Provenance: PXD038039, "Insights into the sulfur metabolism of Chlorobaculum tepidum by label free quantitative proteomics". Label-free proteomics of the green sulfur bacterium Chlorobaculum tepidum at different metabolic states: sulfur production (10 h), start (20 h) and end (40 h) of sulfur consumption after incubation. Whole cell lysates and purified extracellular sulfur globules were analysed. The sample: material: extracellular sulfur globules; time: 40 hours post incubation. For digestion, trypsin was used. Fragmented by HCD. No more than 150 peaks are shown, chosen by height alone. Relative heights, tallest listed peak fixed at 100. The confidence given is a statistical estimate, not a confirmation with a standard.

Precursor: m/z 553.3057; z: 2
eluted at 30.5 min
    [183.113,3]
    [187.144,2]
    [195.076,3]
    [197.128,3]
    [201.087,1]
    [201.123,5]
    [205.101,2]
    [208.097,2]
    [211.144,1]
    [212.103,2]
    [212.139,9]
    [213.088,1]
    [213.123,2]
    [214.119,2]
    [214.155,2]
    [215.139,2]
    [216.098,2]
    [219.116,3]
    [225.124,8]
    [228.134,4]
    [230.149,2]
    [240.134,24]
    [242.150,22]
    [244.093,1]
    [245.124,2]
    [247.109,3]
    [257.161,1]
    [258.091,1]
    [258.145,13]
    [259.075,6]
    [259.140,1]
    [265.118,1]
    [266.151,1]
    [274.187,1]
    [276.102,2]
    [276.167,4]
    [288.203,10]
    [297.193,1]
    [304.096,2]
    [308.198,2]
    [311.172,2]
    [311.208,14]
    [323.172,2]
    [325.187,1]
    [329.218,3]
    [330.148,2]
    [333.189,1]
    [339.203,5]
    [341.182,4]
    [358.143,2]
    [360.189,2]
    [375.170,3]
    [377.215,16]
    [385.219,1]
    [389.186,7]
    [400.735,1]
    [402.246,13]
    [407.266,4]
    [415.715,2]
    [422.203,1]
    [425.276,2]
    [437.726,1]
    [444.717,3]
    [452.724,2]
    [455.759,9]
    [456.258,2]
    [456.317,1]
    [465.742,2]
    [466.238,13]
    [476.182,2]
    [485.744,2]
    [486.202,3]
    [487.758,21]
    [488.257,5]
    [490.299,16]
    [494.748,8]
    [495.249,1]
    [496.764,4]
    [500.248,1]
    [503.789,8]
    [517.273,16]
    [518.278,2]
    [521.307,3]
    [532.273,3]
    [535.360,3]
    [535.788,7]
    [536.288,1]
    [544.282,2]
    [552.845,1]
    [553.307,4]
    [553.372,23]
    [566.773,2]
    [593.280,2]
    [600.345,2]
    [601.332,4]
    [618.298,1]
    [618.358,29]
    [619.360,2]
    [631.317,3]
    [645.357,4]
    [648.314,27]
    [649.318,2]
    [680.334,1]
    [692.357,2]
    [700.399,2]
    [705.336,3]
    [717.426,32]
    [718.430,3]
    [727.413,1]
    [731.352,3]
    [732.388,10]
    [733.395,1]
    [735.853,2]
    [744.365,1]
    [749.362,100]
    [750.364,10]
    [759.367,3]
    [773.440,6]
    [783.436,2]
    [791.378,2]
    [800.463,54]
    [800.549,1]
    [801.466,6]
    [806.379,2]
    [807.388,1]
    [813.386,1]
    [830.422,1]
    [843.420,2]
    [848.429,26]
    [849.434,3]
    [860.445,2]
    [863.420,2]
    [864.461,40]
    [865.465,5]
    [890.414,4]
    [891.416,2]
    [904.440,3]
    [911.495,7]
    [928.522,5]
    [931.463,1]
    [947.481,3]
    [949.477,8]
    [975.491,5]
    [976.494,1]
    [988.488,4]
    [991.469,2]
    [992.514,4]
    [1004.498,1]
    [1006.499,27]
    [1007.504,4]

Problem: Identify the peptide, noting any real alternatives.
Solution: IQM(+15.99)VQITTR (almost certain, 99%)

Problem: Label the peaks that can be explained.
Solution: a2+ 214.155, b2-NH3+ 225.124, b2+ 242.150, y2-NH3+ 259.140, y2+ 276.167, b3-CH4SO+ 325.187, y3-NH3+ 360.189, int. QM(+15.99)V 375.170, y3+ 377.215, b3+ 389.186, y8-H2O++ 487.758, int. M(+15.99)VQI 488.257, y4+ 490.299, y8++ 496.764, prec-CH4SO++ 521.307, prec++ 553.307, y5-H2O+ 600.345, y5-NH3+ 601.332, y5+ 618.358, y5+ isotope 619.360, y6-NH3+ 700.399, y6+ 717.426, y6+ isotope 718.430, y7-CH4SO+ 800.463, y7-CH4SO+ isotope 801.466, y7+ 864.461, y7+ isotope 865.465, y8-CH4SO+ 928.522, y8-NH3+ 975.491, y8-NH3+ isotope 976.494, y8+ 992.514